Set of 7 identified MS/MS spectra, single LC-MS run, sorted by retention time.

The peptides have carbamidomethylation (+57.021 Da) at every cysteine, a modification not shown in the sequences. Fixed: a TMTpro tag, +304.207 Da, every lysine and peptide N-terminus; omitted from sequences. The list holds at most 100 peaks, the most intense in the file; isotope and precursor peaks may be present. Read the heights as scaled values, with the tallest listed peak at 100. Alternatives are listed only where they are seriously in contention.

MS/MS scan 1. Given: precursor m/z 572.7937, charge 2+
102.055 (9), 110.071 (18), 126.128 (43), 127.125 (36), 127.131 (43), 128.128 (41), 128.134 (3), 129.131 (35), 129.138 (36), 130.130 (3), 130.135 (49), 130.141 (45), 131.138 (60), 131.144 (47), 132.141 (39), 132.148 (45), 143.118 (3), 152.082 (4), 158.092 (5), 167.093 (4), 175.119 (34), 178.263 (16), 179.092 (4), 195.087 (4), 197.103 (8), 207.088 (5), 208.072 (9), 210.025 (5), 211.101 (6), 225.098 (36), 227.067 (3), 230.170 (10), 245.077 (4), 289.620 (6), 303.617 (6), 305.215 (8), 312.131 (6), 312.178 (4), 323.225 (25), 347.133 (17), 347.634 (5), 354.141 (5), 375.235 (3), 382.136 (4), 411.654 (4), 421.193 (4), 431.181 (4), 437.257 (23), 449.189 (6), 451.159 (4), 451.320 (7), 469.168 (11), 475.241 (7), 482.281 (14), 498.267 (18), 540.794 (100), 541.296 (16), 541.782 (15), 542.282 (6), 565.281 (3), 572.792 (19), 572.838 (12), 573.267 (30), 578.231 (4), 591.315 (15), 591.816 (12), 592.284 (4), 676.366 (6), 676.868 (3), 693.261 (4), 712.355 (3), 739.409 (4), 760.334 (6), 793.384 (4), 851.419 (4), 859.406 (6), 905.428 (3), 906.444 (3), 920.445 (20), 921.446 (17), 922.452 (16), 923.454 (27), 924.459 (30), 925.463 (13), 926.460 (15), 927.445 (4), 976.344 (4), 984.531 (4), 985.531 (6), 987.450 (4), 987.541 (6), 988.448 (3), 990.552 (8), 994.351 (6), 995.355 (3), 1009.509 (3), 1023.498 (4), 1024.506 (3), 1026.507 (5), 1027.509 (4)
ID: ASM[Oxidation]CSIR - 0.90
Annotated peaks: 126.128 is reporter ion | 127.125 is reporter ion | 127.131 is reporter ion | 128.128 is reporter ion | 128.134 is reporter ion | 129.131 is reporter ion | 129.138 is reporter ion | 130.130 is reporter ion | 130.135 is reporter ion | 130.141 is reporter ion | 131.138 is reporter ion | 131.144 is reporter ion | 132.141 is reporter ion | 132.148 is reporter ion | 158.092 is y1-NH3 | 175.119 is y1 | 305.215 is whole tag | 375.235 is y3 | 540.794 is precursor-CH4SO(2+) | 541.296 is precursor-CH4SO(2+) iso1 | 572.792 is precursor(2+) | 793.384 is b5-CH4SO

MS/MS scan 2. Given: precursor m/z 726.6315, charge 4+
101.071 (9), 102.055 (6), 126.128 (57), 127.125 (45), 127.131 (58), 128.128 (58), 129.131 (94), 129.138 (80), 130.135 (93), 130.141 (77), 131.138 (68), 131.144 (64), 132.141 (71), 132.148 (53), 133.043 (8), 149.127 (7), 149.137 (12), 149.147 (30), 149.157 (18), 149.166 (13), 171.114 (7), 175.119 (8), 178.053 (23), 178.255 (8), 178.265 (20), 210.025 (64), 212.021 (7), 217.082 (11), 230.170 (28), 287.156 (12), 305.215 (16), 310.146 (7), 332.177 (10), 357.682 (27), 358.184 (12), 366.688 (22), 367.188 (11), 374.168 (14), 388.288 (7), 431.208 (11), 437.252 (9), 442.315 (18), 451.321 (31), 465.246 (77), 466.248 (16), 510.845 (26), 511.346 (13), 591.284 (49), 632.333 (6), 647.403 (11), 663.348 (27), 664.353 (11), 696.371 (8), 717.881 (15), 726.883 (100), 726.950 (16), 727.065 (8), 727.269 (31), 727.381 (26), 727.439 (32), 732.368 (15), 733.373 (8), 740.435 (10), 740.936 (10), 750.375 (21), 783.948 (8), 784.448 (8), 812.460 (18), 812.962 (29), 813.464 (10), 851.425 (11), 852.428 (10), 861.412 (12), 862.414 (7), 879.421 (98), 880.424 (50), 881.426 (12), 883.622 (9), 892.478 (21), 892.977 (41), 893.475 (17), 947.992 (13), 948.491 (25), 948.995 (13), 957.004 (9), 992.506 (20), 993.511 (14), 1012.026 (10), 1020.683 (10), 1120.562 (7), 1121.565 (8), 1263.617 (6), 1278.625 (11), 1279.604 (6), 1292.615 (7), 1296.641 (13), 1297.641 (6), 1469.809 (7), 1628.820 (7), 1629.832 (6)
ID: CPTSEIQCGSGECIHKK - 0.99
Annotated peaks: 101.071 is imm Q | 102.055 is imm E | 126.128 is reporter ion | 127.125 is reporter ion | 127.131 is reporter ion | 128.128 is reporter ion | 129.131 is reporter ion | 129.138 is reporter ion | 130.135 is reporter ion | 130.141 is reporter ion | 131.138 is reporter ion | 131.144 is reporter ion | 132.141 is reporter ion | 132.148 is reporter ion | 133.043 is imm C(cam) | 305.215 is whole tag | 437.252 is a1 | 442.315 is y2(2+) | 451.321 is y1 | 465.246 is b1 | 466.248 is b1 iso1 | 510.845 is y3(2+) | 511.346 is y3(2+) iso1 | 647.403 is y5(2+) | 663.348 is b3 | 664.353 is b3 iso1 | 732.368 is b4-H2O | 733.373 is b4-H2O iso1 | 740.435 is y7(2+) | 740.936 is y7(2+) iso1 | 750.375 is b4 | 783.948 is y8(2+) | 784.448 is y8(2+) iso1 | 812.460 is y9(2+) | 812.962 is y9(2+) iso1 | 813.464 is y9(2+) iso2 | 851.425 is a5 | 852.428 is a5 iso1 | 861.412 is b5-H2O | 862.414 is b5-H2O iso1 | 879.421 is b5 | 880.424 is b5 iso1 | 881.426 is b5 iso2 | 883.622 is y2 | 892.478 is y10(2+) | 892.977 is y10(2+) iso1 | 893.475 is y10(2+) iso2 | 947.992 is y11-NH3(2+) | 948.491 is y11-NH3(2+) iso1 | 948.995 is y11-NH3(2+) iso2 | 992.506 is b6 | 993.511 is b6 iso1 | 1020.683 is y3 | 1120.562 is b7 | 1121.565 is b7 iso1

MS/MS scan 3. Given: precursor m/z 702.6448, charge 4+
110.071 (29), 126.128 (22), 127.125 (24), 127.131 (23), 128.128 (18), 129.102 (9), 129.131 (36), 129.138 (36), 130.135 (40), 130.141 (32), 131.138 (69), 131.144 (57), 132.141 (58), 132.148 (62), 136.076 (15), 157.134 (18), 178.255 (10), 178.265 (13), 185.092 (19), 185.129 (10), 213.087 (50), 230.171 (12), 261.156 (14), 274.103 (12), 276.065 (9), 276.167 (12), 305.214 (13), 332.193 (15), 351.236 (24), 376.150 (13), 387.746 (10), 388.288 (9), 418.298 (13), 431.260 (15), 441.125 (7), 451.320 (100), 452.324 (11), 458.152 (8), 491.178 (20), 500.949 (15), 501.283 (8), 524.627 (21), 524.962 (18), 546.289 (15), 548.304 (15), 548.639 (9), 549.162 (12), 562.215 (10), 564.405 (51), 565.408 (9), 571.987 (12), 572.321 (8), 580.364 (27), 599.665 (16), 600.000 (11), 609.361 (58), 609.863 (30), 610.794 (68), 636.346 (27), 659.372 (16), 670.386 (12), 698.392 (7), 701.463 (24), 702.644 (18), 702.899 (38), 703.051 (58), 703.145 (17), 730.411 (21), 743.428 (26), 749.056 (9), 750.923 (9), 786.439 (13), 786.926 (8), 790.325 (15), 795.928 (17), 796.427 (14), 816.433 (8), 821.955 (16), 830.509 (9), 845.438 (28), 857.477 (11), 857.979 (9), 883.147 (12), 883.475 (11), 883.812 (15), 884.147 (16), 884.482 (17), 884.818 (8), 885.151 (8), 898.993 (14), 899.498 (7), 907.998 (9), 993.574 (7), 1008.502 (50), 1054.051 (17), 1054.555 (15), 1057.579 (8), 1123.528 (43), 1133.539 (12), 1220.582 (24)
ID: LHDKDPGEAAATYEHIK - 0.99
Annotated peaks: 110.071 is imm H | 126.128 is reporter ion | 127.125 is reporter ion | 127.131 is reporter ion | 128.128 is reporter ion | 129.131 is reporter ion | 129.138 is reporter ion | 130.135 is reporter ion | 130.141 is reporter ion | 131.138 is reporter ion | 131.144 is reporter ion | 132.141 is reporter ion | 132.148 is reporter ion | 136.076 is imm Y | 305.214 is whole tag | 351.236 is y3(2+) | 418.298 is b1 | 451.320 is y1 | 452.324 is y1 iso1 | 500.949 is b8(3+) | 501.283 is b8(3+) iso1 | 524.627 is b9(3+) | 524.962 is b9(3+) iso1 | 548.304 is b10(3+) | 548.639 is b10(3+) iso1 | 564.405 is y2 | 565.408 is y2 iso1 | 571.987 is b11(3+) | 572.321 is b11(3+) iso1 | 609.361 is b5(2+) | 609.863 is b5(2+) iso1 | 670.386 is b3 | 698.392 is precursor-NH3(4+) | 702.644 is precursor(4+) | 702.899 is precursor(4+) iso1 | 703.145 is precursor(4+) iso2 | 750.923 is b8(2+) | 786.439 is b9(2+) | 786.926 is y12-H2O(2+) | 795.928 is y12(2+) | 796.427 is y12(2+) iso1 | 821.955 is b10(2+) | 830.509 is y4 | 857.477 is b11(2+) | 857.979 is b11(2+) iso1 | 898.993 is b12-H2O(2+) | 899.498 is b12-H2O(2+) iso1 | 907.998 is b12(2+) | 993.574 is y5 | 1054.051 is b14(2+) | 1054.555 is b14(2+) iso1

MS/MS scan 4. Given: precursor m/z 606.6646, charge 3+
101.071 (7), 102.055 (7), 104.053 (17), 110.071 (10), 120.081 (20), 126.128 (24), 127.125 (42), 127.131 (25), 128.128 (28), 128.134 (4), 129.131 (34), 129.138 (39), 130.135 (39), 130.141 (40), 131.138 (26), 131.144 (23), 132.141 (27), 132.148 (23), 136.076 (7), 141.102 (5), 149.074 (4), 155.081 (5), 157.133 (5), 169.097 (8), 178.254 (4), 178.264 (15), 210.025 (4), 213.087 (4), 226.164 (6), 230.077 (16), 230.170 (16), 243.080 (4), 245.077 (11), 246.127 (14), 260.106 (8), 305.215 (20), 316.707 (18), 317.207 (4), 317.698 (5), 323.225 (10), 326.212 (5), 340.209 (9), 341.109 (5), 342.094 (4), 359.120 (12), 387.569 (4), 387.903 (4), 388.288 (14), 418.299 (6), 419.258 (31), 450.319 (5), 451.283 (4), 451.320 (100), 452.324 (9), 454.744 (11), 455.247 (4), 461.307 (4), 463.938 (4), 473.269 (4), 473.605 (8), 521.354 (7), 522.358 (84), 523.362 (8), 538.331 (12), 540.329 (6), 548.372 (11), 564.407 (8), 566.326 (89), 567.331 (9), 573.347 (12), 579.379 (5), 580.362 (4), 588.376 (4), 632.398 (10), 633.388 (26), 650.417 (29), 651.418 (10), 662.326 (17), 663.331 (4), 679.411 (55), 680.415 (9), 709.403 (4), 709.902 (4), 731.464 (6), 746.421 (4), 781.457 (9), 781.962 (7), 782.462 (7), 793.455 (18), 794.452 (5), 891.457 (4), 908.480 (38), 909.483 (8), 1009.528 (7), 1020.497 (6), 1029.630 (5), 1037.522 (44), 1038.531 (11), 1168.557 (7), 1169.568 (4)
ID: NFINDEMQAK - 0.99
Annotated peaks: 101.071 is imm Q | 102.055 is imm E | 104.053 is imm M | 120.081 is imm F | 126.128 is reporter ion | 127.125 is reporter ion | 127.131 is reporter ion | 128.128 is reporter ion | 128.134 is reporter ion | 129.131 is reporter ion | 129.138 is reporter ion | 130.135 is reporter ion | 130.141 is reporter ion | 131.138 is reporter ion | 131.144 is reporter ion | 132.141 is reporter ion | 132.148 is reporter ion | 226.164 is y1(2+) | 230.077 is int. ND | 245.077 is int. DE | 260.106 is int. MQ | 305.215 is whole tag | 341.109 is int. NDE-H2O | 359.120 is int. NDE | 419.258 is b1 | 451.320 is y1 | 452.324 is y1 iso1 | 522.358 is y2 | 523.362 is y2 iso1 | 538.331 is a2 | 566.326 is b2 | 567.331 is b2 iso1 | 633.388 is y3-NH3 | 650.417 is y3 | 651.418 is y3 iso1 | 679.411 is b3 | 680.415 is b3 iso1 | 781.457 is y4 | 782.462 is y4 iso1 | 793.455 is b4 | 794.452 is b4 iso1 | 891.457 is b5-NH3 | 908.480 is b5 | 909.483 is b5 iso1 | 1009.528 is a6 | 1020.497 is b6-NH3 | 1037.522 is b6 | 1038.531 is b6 iso1 | 1168.557 is b7 | 1169.568 is b7 iso1

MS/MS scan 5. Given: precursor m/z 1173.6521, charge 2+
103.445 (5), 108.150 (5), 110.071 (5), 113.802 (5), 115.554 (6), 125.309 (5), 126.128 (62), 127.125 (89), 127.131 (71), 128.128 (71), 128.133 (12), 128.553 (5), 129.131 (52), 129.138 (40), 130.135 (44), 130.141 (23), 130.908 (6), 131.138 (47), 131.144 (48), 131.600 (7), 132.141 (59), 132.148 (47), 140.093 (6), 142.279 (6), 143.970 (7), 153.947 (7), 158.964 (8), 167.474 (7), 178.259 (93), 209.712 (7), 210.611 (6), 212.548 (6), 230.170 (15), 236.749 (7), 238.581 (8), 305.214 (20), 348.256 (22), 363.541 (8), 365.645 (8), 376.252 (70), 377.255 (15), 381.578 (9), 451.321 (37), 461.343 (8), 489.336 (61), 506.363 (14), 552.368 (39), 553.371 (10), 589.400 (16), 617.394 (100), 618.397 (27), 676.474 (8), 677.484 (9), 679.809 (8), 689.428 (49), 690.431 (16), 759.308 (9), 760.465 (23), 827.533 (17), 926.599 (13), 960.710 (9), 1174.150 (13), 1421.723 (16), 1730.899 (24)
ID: ALQPIVSEEEWAHTK - 0.99
Annotated peaks: 110.071 is imm H | 126.128 is reporter ion | 127.125 is reporter ion | 127.131 is reporter ion | 128.128 is reporter ion | 128.133 is reporter ion | 129.131 is reporter ion | 129.138 is reporter ion | 130.135 is reporter ion | 130.141 is reporter ion | 131.138 is reporter ion | 131.144 is reporter ion | 132.141 is reporter ion | 132.148 is reporter ion | 305.214 is whole tag | 348.256 is a1 | 376.252 is b1 | 377.255 is b1 iso1 | 451.321 is y1 | 461.343 is a2 | 489.336 is b2 | 552.368 is y2 | 553.371 is y2 iso1 | 589.400 is a3 | 617.394 is b3 | 618.397 is b3 iso1 | 689.428 is y3 | 690.431 is y3 iso1 | 760.465 is y4 | 827.533 is b5 | 926.599 is b6

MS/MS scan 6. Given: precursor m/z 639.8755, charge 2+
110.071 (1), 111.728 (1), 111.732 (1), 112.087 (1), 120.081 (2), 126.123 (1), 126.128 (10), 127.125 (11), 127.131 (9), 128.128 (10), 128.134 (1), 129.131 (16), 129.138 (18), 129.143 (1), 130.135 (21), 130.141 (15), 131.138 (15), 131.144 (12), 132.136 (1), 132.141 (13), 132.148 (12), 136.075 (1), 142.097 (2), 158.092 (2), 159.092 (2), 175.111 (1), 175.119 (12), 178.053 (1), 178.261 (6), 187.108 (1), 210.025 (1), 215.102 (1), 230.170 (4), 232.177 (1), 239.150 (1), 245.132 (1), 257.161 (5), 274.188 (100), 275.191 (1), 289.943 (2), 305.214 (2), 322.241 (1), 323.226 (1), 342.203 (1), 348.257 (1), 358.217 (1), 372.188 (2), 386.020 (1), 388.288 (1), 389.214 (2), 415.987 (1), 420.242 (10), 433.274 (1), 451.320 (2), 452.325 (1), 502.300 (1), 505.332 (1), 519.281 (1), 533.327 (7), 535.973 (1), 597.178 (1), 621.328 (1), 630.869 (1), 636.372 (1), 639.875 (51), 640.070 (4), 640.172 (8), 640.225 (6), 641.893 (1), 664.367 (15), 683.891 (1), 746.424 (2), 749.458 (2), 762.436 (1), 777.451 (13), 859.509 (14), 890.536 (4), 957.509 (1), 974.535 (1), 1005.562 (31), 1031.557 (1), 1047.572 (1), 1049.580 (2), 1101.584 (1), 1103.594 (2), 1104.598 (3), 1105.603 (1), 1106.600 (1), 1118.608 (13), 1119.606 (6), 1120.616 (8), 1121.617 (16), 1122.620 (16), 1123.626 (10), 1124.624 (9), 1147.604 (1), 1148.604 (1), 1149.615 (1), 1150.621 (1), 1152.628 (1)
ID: DIMLIDVR - 0.99
Annotated peaks: 112.087 is imm R-NH3 | 126.123 is reporter ion | 126.128 is reporter ion | 127.125 is reporter ion | 127.131 is reporter ion | 128.128 is reporter ion | 128.134 is reporter ion | 129.131 is reporter ion | 129.138 is reporter ion | 129.143 is reporter ion | 130.135 is reporter ion | 130.141 is reporter ion | 131.138 is reporter ion | 131.144 is reporter ion | 132.136 is reporter ion | 132.141 is reporter ion | 132.148 is reporter ion | 158.092 is y1-NH3 | 175.119 is y1 | 187.108 is int. DV-CO | 215.102 is int. DV | 245.132 is int. IM | 257.161 is y2-NH3 | 274.188 is y2 | 275.191 is y2 iso1 | 305.214 is whole tag | 342.203 is int. LID | 358.217 is int. IML | 372.188 is y3-NH3 | 389.214 is y3 | 420.242 is b1 | 502.300 is y4 | 505.332 is a2 | 533.327 is b2 | 630.869 is precursor-H2O(2+) | 636.372 is a3 | 639.875 is precursor(2+) | 664.367 is b3 | 746.424 is y6 | 749.458 is a4 | 777.451 is b4 | 859.509 is y7 | 890.536 is b5 | 1005.562 is b6

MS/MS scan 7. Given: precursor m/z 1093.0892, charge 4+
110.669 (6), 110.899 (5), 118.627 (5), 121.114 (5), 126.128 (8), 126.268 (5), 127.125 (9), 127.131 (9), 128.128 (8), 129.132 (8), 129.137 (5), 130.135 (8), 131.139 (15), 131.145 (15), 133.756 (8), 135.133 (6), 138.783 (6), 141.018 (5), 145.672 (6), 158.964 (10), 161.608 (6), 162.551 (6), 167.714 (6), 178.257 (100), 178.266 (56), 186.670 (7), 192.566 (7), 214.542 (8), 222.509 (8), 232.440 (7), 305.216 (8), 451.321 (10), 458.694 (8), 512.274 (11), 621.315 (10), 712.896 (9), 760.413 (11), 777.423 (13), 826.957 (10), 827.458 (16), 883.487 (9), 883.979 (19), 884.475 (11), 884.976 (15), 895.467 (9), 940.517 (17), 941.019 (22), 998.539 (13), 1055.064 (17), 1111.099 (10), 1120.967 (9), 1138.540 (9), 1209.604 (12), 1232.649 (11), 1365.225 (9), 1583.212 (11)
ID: SNDKELEEVNLNNIQDIPIPVLSDLCEAM[Oxidation]K - 0.90
Annotated peaks: 126.128 is reporter ion | 127.125 is reporter ion | 127.131 is reporter ion | 128.128 is reporter ion | 129.132 is reporter ion | 129.137 is reporter ion | 130.135 is reporter ion | 131.139 is reporter ion | 131.145 is reporter ion | 305.216 is whole tag | 451.321 is y1 | 512.274 is int. PVLSD | 621.315 is b3 | 712.896 is b7(2+) | 777.423 is b8(2+) | 826.957 is b9(2+) | 827.458 is b9(2+) iso1 | 883.979 is b10(2+) | 884.475 is b10(2+) iso1 | 884.976 is b10(2+) iso2 | 940.517 is b11(2+) | 941.019 is b11(2+) iso1 | 1111.099 is b14(2+) | 1232.649 is b16(2+)

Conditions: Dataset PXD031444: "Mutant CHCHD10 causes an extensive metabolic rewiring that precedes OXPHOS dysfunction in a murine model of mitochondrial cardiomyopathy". Sample source (organism): Mus musculus. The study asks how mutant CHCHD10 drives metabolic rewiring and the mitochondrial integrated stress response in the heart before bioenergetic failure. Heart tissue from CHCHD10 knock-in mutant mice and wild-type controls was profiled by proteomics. The sample: material: heart. For digestion, trypsin was used. Instrument: Orbitrap Fusion Lumos (fragmentation by HCD).